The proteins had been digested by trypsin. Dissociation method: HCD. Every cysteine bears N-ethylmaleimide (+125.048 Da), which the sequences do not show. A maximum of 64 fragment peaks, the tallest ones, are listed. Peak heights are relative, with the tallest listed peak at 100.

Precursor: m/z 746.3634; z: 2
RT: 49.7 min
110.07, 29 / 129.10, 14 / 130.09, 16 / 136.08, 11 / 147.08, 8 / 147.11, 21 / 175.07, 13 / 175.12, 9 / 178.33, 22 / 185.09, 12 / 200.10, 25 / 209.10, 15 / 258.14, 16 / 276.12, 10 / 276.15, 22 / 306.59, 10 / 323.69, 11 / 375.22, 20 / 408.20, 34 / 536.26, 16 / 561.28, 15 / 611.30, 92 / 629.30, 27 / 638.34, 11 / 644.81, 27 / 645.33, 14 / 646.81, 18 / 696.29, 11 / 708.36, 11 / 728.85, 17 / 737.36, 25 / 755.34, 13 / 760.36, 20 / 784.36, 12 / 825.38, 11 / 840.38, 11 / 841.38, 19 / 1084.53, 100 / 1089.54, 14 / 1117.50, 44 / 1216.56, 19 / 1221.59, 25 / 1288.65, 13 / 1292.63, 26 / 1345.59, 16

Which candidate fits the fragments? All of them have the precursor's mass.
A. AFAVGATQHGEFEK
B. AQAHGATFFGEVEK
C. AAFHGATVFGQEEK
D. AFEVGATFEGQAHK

Answer: B, AQAHGATFFGEVEK.

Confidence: confident
Assigned peaks: 147.11 -> y1 | 276.15 -> y2 | 375.22 -> y3 | 561.28 -> y5 | 708.36 -> y6 | 1084.53 -> y10 | 1221.59 -> y11 | 611.30 -> y11^2 | 1292.63 -> y12 | 646.81 -> y12^2 | 200.10 -> b2 | 408.20 -> b4 | 536.26 -> b6 | 1117.50 -> b11 | 1216.56 -> b12 | 129.10 -> y1-H2O | 130.09 -> y1-NH3 | 258.14 -> y2-H2O | 737.36 -> precursor-H2O^2 | 209.10 -> AH internal | 110.07 -> immonium H